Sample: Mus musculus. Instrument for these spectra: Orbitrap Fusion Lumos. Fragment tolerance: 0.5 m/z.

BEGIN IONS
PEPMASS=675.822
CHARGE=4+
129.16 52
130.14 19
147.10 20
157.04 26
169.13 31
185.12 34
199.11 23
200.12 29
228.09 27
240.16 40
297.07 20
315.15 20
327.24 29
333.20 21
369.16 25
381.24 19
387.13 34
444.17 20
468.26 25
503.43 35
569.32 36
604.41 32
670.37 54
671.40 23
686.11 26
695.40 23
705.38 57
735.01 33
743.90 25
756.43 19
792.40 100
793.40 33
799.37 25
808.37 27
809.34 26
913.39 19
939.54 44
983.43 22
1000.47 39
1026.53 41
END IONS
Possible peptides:
* EKEPTKPLES[Phospho]PTSPVSNETTSSFK (uncertain, 50%)
* EKEPTKPLESPTS[Phospho]PVSNETTSSFK (outside chance, 30%)
* EKEPTKPLESPT[Phospho]SPVSNETTSSFK (outside chance, 5%)
* EKEPT[Phospho]KPLESPTSPVSNETTSSFK (outside chance, 5%)
Same sequence; the site is what is uncertain.
Organism: Mus musculus; Precursor neutral mass: 2699.259 Da
Matched peaks, assuming the first: y1 147.10 | y3 381.24 | y4 468.26 | y5 569.32 | y6 670.37 | y7 799.37 | y8 913.39 | y9 1000.47 | b3 387.13 | y1-H2O 129.16 | y9-NH3 983.43 | b2-H2O 240.16 | b3-H2O 369.16 | b6-H2O 695.40 | b13-H2O++ 743.90 | b7-H2O or b14-H2O++ 792.40 | y6 isotope 671.40